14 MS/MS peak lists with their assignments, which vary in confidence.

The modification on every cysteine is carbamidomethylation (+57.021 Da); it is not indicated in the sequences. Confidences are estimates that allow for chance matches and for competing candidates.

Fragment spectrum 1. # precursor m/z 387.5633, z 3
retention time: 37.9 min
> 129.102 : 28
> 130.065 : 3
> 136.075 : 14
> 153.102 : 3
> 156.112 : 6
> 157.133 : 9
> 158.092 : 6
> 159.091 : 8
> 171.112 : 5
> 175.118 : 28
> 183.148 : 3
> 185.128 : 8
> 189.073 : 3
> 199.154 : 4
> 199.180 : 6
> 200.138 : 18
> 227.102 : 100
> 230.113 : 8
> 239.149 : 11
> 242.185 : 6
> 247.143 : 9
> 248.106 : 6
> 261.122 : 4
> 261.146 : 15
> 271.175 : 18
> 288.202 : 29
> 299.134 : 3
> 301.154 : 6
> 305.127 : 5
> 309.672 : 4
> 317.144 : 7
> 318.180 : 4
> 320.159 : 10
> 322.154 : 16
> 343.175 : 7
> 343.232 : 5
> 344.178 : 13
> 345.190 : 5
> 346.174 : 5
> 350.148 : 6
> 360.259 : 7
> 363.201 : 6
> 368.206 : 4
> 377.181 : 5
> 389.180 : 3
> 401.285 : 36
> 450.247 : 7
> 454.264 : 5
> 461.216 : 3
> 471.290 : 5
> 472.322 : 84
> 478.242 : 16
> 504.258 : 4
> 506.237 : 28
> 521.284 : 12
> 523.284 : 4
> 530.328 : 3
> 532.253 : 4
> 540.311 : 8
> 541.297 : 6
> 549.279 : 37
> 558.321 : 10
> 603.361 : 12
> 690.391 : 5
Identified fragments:
158.092  y1-NH3
175.118  y1
242.185  b2
271.175  y2-NH3
288.202  y2
299.134  int TQS-H2O
317.144  int TQS
343.232  b3
401.285  y3
454.264  b4-NH3
471.290  b4
472.322  y4
530.328  a5
540.311  b5-H2O
541.297  b5-NH3
558.321  b5
603.361  y5
690.391  y6
Sequence: KLTQSMAIIR (0.99)

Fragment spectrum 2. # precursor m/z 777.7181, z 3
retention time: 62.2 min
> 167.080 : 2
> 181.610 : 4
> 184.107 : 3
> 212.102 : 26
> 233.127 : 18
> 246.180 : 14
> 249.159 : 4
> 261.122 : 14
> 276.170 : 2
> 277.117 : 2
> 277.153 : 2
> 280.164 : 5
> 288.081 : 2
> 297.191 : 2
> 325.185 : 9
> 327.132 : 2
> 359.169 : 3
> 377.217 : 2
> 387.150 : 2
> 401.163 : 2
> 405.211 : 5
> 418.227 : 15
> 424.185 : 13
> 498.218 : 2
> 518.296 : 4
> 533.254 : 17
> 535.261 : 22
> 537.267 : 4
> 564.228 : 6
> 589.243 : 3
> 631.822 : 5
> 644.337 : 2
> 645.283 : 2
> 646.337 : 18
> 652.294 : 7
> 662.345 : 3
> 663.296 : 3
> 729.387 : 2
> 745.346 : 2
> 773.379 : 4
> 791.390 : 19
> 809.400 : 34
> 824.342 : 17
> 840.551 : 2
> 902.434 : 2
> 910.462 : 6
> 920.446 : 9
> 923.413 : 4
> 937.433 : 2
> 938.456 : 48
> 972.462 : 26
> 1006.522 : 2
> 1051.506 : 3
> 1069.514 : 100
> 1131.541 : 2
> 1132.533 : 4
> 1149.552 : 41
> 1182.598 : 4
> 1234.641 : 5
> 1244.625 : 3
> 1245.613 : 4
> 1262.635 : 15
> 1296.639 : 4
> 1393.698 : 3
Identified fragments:
184.107  int PN-CO
212.102  int PN
233.127  int PY-CO
246.180  y2
249.159  int YI-CO
261.122  int PY
276.170  b2
277.117  int FE
277.153  int YI
288.081  int DGD
325.185  int PNL
327.132  int YY
359.169  int FPN
377.217  a3
387.150  int DGDV
401.163  int IDGD
405.211  b3
418.227  y4
424.185  int PYY
518.296  b4
533.254  y5
535.261  y9^2
537.267  int LPYY
631.822  b11^2
644.337  b6-H2O
646.337  y6
652.294  int PYYID
662.345  b6
773.379  b7-H2O
791.390  b7
809.400  y7
910.462  a8
920.446  b8-H2O
938.456  b8
972.462  y8
1051.506  y9-H2O
1069.514  y9
1131.541  b10-H2O
1132.533  b10-NH3
1149.552  b10
1182.598  y10
1234.641  a11
1244.625  b11-H2O
1245.613  b11-NH3
1262.635  b11
1296.639  y11
1393.698  y12
Sequence: KFELGSEFPNLPYYIDGDVK (0.75) / other (0.25)

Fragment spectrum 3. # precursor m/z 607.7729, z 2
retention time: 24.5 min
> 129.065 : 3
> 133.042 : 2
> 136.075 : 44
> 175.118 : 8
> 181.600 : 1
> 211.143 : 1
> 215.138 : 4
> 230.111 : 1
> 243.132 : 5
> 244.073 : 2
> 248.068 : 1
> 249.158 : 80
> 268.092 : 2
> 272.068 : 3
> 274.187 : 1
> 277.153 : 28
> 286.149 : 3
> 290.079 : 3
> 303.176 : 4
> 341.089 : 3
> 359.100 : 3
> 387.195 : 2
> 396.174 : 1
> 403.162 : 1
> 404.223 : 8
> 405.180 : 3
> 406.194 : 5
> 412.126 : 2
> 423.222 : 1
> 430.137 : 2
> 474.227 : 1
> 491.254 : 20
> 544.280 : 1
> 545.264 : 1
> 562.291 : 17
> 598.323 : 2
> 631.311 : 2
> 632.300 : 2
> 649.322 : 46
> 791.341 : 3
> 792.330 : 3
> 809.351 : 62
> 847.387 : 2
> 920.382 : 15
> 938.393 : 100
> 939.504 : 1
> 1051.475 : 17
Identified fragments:
133.042  imm. C(cam)
136.075  imm. Y
175.118  y1
215.138  int LE-CO
230.111  int TQ
243.132  int LE
248.068  int CS
249.158  a2
272.068  int EC-H2O
277.153  b2
286.149  y2-NH3
290.079  int EC
303.176  y2
387.195  y3-NH3
396.174  y7-H2O^2
403.162  int LEC
404.223  y3
405.180  y7^2
406.194  b3
474.227  y4-NH3
491.254  y4
544.280  y5-H2O
545.264  y5-NH3
562.291  y5
631.311  y6-H2O
632.300  y6-NH3
649.322  y6
791.341  y7-H2O
792.330  y7-NH3
809.351  y7
920.382  y8-H2O
938.393  y8
1051.475  y9
Sequence: YLECSASTQR (0.75) / other (0.25)

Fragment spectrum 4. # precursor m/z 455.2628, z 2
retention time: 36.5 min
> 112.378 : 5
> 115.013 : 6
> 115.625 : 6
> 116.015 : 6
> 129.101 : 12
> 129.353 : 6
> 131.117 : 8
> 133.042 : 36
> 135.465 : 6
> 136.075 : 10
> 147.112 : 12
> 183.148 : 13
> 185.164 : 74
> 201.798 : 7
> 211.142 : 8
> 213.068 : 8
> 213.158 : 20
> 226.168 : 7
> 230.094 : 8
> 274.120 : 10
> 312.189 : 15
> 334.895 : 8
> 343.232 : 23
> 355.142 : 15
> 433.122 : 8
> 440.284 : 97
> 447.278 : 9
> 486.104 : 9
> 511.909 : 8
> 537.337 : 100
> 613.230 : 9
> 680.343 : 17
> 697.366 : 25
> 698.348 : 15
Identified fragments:
129.101  y1-H2O
133.042  imm. C(cam)
147.112  y1
185.164  a2
213.158  b2
274.120  int LC
343.232  y3
355.142  int CPP
440.284  y4
537.337  y5
680.343  y6-NH3
697.366  y6
Sequence: VLCPPPVK (0.99)

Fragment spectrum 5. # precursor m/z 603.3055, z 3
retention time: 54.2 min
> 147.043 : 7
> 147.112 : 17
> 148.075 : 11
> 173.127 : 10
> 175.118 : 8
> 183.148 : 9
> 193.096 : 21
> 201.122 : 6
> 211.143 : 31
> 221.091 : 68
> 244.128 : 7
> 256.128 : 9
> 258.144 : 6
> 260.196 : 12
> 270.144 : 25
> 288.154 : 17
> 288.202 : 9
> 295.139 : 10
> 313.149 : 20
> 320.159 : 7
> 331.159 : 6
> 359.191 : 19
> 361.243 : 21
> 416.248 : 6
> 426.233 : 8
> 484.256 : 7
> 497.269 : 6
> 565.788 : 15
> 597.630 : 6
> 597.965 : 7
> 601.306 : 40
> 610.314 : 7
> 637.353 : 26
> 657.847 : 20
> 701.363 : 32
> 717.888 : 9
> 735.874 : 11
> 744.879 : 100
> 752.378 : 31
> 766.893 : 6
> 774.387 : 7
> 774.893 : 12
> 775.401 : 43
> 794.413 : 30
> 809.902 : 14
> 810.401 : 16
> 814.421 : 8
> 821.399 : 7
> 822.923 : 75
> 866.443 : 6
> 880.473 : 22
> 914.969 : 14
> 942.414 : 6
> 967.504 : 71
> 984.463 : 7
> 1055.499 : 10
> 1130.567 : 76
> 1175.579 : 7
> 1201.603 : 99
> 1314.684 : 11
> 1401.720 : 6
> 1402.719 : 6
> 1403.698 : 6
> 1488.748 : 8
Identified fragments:
147.112  y1
173.127  int SI-CO
193.096  a2
201.122  int SI
221.091  b2
244.128  int KD
260.196  y2
270.144  int SSI-H2O
288.154  int SSI
313.149  int SKD-H2O
320.159  b3
331.159  int SKD
359.191  int SSIA
361.243  y3
484.256  y8^2
565.788  y9^2
597.630  precursor-NH3^3
597.965  precursor-NH3^3+i
601.306  y10^2
637.353  y5
657.847  y11^2
701.363  y12^2
735.874  y13-H2O^2
744.879  y13^2
752.378  y6
794.413  y14^2
822.923  y15^2
880.473  y7
967.504  y8
1130.567  y9
1201.603  y10
1314.684  y11
1401.720  y12
1402.719  y12+i
1488.748  y13
Sequence: YGVSSIAYSKDFETLK (0.75) / other (0.25)

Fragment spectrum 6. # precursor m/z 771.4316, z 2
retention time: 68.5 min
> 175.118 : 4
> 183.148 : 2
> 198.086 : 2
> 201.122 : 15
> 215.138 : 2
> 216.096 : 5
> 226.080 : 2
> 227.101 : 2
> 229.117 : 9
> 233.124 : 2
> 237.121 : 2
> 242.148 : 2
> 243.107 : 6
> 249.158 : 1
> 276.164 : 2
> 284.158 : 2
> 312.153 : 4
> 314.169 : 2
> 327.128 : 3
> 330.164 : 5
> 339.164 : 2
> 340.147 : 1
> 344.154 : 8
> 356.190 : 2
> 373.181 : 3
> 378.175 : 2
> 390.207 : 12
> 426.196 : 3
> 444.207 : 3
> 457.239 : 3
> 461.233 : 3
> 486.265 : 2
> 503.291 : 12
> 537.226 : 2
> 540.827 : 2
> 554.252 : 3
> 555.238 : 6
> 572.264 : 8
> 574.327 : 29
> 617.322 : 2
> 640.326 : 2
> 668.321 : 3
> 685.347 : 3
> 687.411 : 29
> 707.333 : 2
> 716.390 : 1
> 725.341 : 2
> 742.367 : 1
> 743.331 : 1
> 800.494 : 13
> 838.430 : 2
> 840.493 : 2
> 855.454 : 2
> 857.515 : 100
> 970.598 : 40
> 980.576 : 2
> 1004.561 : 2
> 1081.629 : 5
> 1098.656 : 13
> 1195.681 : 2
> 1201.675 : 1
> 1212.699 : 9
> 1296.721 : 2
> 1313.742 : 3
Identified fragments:
175.118  y1
198.086  int TN-H2O
201.122  a2
215.138  int LT
216.096  int TN
229.117  b2
242.148  int QL
243.107  int NQ
276.164  y2
312.153  b3-H2O
330.164  b3
344.154  int TNQ
356.190  int NQL
373.181  y3-NH3
390.207  y3
426.196  b4-H2O
444.207  b4
457.239  int LTNQ
486.265  y4-NH3
503.291  y4
540.827  y10-H2O^2
554.252  b5-H2O
555.238  b5-NH3
572.264  b5
574.327  y5
668.321  b6-NH3
685.347  b6
687.411  y6
725.341  b7-NH3
742.367  b7
800.494  y7
838.430  b8-NH3
840.493  y8-NH3
855.454  b8
857.515  y8
970.598  y9
1081.629  y10-NH3
1098.656  y10
1195.681  y11-NH3
1212.699  y11
1296.721  y12-NH3
1313.742  y12
Sequence: N[+0.9840]LTNQLGLLAINTR (0.95)

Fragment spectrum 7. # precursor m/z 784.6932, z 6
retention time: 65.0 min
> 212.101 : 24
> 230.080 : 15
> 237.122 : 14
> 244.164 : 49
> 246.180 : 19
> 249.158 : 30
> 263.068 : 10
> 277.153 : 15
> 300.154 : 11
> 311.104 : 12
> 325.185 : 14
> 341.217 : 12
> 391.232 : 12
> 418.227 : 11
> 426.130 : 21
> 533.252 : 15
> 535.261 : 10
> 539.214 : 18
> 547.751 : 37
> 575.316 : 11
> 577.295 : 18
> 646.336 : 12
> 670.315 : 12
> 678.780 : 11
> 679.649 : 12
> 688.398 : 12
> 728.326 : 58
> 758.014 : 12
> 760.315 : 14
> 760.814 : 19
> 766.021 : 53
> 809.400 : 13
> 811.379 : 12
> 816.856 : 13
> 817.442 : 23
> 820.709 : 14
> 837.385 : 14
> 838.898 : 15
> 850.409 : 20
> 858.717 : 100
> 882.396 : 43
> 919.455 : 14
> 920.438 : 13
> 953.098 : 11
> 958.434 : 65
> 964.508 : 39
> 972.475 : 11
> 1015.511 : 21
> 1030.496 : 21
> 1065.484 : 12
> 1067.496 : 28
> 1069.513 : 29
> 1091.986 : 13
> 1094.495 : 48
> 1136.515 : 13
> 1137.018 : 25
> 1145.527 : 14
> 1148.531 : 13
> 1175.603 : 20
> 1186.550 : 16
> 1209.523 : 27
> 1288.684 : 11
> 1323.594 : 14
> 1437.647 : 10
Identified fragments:
244.164  y2
300.154  int DAL
391.232  y3
535.261  b9-H2O^2
547.751  y9^2
577.295  y5
670.315  b11^2
838.898  b14^2
850.409  y7
953.098  b24^3
1030.496  y9-CH4SO
1069.513  b9-H2O
1094.495  y9
1145.527  y10-CH4SO
1209.523  y10
Sequence: LCHKTYLNGDHVTHPDFMLYDALDVVLYM[+31.9898]DPM[+15.9949]CLDAFPK (0.35) / other (0.65)

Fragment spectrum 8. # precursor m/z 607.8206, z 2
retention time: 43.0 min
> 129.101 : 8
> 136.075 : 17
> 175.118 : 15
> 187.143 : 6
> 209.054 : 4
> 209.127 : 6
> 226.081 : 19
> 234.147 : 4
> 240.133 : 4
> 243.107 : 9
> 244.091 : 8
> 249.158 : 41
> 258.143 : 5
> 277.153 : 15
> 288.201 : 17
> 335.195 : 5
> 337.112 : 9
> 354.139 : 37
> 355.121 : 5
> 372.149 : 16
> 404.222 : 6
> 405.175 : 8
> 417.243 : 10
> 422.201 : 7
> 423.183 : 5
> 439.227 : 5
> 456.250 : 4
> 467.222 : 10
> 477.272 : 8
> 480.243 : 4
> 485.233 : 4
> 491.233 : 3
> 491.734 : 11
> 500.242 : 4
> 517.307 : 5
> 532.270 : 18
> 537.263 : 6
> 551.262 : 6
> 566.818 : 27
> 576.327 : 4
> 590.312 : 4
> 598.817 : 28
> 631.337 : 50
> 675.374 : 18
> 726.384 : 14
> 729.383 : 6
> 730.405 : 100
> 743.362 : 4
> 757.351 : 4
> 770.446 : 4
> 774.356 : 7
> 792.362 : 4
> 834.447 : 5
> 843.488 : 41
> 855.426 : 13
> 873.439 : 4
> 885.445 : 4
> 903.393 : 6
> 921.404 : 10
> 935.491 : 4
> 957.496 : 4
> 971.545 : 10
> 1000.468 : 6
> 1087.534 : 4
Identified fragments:
175.118  y1
226.081  b2-H2O
243.107  int NQ
244.091  b2
288.201  y2
354.139  b3-H2O
355.121  b3-NH3
372.149  b3
417.243  y3
467.222  b4-H2O
477.272  y8-H2O^2
485.233  b4
532.270  y4
598.817  precursor-H2O^2
631.337  y5
730.405  y6
843.488  y7
971.545  y8
Sequence: Q[+0.9840]NQIVVDEIR (0.90) / QN[+0.9840]QIVVDEIR (0.05)
The peaks do not settle the modification site.

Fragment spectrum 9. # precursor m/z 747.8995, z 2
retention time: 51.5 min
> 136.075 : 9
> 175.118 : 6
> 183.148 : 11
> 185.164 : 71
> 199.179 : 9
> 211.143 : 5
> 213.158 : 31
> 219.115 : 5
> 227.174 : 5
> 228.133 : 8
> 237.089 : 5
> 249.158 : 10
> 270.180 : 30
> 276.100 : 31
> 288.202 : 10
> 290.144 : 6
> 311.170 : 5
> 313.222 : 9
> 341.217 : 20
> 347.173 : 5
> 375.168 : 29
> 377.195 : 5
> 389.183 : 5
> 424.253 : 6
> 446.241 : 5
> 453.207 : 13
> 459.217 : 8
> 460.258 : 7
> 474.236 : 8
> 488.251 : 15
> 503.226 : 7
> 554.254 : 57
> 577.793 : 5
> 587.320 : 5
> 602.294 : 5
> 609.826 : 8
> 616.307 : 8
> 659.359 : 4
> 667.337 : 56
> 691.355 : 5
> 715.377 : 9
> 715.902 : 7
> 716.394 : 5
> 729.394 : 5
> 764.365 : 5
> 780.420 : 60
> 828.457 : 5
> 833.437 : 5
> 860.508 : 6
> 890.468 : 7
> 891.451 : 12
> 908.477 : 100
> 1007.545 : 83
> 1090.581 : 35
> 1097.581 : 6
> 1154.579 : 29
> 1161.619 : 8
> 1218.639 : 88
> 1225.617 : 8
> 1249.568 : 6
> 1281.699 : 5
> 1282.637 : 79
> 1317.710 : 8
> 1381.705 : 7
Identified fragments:
136.075  imm. Y
185.164  a2
199.179  int II-CO
213.158  b2
227.174  int II
228.133  int VQ
270.180  b3
276.100  int GAM[+15.9949]
290.144  y2
313.222  a4
341.217  b4
375.168  int M[+15.9949]VQ
424.253  b5-CH4SO
453.207  y3
460.258  a5
488.251  b5
554.254  y4
577.793  y9^2
587.320  b6
659.359  y12-CH4SO^2
667.337  y5
691.355  y12^2
715.377  b7
715.902  precursor-CH4SO^2
780.420  y6
828.457  b8
890.468  y7-H2O
891.451  y7-NH3
908.477  y7
1007.545  y8
1090.581  y9-CH4SO
1154.579  y9
1161.619  y10-CH4SO
1218.639  y11-CH4SO
1225.617  y10
1282.637  y11
1317.710  y12-CH4SO
1381.705  y12
Sequence: IVGAM[+15.9949]VQIITYRD (0.99)

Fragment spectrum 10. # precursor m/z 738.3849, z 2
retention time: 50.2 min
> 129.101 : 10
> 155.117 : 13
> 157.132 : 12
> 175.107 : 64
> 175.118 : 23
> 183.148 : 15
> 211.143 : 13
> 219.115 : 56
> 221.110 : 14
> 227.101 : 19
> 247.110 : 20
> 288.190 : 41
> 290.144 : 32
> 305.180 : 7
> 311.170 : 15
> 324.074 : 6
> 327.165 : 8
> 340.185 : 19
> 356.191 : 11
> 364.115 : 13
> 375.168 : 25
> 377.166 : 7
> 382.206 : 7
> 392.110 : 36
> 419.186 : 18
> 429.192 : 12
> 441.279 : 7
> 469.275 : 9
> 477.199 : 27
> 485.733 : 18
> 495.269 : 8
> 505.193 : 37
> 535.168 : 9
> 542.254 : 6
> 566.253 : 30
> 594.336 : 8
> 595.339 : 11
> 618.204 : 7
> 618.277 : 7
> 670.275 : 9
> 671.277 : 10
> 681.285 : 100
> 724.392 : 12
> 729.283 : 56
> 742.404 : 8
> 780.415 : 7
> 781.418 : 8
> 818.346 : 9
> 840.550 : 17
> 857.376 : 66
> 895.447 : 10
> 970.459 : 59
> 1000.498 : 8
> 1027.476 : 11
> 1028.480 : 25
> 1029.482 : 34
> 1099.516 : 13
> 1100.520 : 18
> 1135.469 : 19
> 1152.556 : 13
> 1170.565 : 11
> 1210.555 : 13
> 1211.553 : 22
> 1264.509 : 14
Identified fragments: nothing assigned
Sequence: no reliable match

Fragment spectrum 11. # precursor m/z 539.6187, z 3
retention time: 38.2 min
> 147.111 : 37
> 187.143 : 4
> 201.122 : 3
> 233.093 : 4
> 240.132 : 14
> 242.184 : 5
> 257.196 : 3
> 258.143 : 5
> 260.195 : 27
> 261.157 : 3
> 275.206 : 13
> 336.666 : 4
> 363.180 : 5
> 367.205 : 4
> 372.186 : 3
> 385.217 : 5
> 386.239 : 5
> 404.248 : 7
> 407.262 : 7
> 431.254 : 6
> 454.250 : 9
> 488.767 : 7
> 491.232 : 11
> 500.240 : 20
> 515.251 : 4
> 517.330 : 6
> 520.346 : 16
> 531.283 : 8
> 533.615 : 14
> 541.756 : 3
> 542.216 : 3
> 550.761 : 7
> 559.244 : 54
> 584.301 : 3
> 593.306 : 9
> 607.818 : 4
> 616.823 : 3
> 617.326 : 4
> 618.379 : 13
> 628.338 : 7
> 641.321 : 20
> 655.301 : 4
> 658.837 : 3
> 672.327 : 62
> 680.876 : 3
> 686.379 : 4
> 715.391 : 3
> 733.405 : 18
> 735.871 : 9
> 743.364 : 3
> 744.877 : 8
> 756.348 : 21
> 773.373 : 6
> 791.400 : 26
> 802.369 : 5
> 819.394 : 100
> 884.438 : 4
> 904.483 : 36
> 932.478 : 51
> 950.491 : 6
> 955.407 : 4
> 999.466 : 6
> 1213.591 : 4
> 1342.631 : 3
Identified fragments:
147.111  y1
257.196  y2-H2O
275.206  y2
367.205  y6^2
386.239  y3-H2O
404.248  y3
491.232  b8-H2O^2
500.240  b8^2
533.615  precursor-H2O^3
618.379  y5
715.391  y6-H2O
733.405  y6
735.871  b12^2
884.438  b7
999.466  b8
1213.591  b10
1342.631  b11
Sequence: LLARM[+15.9949]WN[-17.0265]DLTEKK (0.30) / other (0.70)

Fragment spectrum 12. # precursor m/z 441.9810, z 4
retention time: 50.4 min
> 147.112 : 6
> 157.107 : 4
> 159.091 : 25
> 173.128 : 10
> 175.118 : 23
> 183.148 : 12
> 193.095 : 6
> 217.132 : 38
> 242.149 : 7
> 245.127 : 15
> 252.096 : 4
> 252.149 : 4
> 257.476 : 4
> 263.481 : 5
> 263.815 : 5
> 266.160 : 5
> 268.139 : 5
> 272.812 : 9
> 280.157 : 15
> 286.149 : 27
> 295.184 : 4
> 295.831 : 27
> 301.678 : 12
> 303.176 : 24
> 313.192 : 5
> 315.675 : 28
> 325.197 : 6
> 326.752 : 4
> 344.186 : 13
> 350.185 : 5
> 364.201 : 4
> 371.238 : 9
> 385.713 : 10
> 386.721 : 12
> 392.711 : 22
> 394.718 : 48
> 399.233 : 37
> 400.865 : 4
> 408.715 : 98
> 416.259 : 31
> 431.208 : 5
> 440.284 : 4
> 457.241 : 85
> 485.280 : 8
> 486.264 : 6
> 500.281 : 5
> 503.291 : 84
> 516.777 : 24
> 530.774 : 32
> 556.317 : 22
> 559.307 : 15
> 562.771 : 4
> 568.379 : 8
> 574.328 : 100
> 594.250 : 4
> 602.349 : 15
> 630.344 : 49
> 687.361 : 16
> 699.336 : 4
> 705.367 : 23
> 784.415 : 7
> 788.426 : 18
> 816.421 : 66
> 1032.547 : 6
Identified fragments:
157.107  y1-H2O
159.091  imm. W
175.118  y1
217.132  int PF-CO
242.149  int LQ
245.127  int PF
252.149  y4^2
272.812  b7^3
280.157  b5^2
286.149  y2-NH3
303.176  y2
315.675  b6^2
325.197  b3
344.186  y6-H2O^2
399.233  y3-NH3
408.715  b7^2
416.259  y3
431.208  int WPF
457.241  b8^2
485.280  y4-H2O
486.264  y4-NH3
503.291  y4
530.774  b9^2
556.317  y5-H2O
559.307  b5
574.328  y5
602.349  a6
630.344  b6
687.361  y6-H2O
705.367  y6
788.426  a7
816.421  b7
Sequence: PARPHAWPFMASLQR (0.99)

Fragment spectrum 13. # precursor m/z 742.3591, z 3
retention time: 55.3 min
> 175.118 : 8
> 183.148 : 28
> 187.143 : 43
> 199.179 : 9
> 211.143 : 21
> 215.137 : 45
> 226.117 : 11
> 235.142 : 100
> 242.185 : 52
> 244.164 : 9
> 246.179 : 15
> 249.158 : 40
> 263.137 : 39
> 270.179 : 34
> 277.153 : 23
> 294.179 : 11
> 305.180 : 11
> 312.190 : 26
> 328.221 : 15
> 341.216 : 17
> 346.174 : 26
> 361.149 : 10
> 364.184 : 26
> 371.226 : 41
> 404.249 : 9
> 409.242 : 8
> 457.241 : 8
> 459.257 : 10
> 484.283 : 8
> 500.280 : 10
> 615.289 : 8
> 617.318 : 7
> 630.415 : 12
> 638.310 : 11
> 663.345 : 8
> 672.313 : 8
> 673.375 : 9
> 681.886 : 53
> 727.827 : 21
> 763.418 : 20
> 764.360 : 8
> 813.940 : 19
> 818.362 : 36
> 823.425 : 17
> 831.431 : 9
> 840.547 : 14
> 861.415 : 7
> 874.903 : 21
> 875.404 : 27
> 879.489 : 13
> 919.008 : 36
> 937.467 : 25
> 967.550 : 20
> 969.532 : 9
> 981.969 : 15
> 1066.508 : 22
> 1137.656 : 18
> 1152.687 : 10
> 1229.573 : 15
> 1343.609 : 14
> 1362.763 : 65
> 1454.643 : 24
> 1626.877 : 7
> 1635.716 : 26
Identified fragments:
235.142  a2
246.179  y2
263.137  b2
328.221  int TLI
346.174  b3-H2O
364.184  b3
409.242  y3
459.257  b4-H2O
615.289  y10^2
638.310  y5
672.313  y11^2
727.827  y12-H2O^2
818.362  y13^2
823.425  y7
874.903  y14^2
875.404  y14^2+i
937.467  y8
981.969  y16^2
1066.508  y9
1229.573  y10
1343.609  y11
1454.643  y12-H2O
1635.716  y13
Sequence: YVTLIYT[+27.9949]NYENGKNDYVK (0.90)

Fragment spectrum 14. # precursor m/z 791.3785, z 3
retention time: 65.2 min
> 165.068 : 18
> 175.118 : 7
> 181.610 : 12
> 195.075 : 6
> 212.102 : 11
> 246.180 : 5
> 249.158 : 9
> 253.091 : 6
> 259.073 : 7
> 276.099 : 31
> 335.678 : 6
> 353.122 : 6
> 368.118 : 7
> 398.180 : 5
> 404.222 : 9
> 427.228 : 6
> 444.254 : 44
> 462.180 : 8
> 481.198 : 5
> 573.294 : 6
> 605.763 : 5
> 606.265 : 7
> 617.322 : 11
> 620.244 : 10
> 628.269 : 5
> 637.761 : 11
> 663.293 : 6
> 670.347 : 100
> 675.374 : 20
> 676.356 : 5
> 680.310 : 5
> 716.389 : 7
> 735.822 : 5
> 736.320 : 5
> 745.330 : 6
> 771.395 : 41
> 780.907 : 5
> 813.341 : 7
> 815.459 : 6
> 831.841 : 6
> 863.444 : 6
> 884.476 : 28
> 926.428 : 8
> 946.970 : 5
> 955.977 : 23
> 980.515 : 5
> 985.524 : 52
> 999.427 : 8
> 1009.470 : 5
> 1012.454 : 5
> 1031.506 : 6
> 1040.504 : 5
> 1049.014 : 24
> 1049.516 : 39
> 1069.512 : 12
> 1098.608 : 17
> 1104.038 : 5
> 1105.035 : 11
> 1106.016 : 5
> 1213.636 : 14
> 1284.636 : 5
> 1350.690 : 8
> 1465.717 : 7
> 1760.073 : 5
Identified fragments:
175.118  y1
212.102  b2-CH4SO
253.091  int DH
259.073  b2-NH3
276.099  b2
335.678  y6^2
368.118  int DHD
398.180  b3-CH4SO
427.228  y4-NH3
444.254  y4
462.180  b3
481.198  int LDHD
573.294  y5
637.761  b10^2
670.347  y6
735.822  b12-H2O^2
736.320  b12-NH3^2
771.395  y7
780.907  y14-H2O^2
863.444  y15^2
884.476  y8
946.970  y17-H2O^2
955.977  y17^2
985.524  y9
1040.504  y18-NH3^2
1049.014  y18^2
1049.516  y18^2+i
1098.608  y10
1104.038  y19-H2O^2
1213.636  y11
1350.690  y12
1465.717  y13
Sequence: M[+15.9949]QWGQFLDHDITLTPEPATR (0.99)

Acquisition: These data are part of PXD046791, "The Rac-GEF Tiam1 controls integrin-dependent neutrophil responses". The biological material was derived from Mus musculus. The study asks how the Rac-GEF Tiam1 controls neutrophil adhesion, migration and effector responses. Proteins binding nucleotide-free GST-Rac1-G15A were pulled down from fMLP-stimulated wild type and Tiam1 knockout mouse neutrophils and identified by mass spectrometry. Experimental condition: material: neutrophils; treatment: fMLP; bait GST-Rac1-G15A; extract: GST-Rac1-G15A pull-down, high-pH reversed-phase fractions. Proteolysis: trypsin. Measured on Orbitrap Fusion Lumos (HCD).